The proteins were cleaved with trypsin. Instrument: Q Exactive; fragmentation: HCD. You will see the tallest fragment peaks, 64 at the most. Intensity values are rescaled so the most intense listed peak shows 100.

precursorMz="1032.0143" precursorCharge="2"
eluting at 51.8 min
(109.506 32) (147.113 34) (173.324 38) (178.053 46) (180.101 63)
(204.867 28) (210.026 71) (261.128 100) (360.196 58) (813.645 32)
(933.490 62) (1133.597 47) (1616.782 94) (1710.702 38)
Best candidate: LM[Oxidation]VSPDGDVTVTN[Deamidated]DGATILK
How sure: moderate, 80%
Fragment matches: 147.113 [y1]; 261.128 [b2]; 360.196 [b3]; 933.490 [y9]; 1133.597 [y11]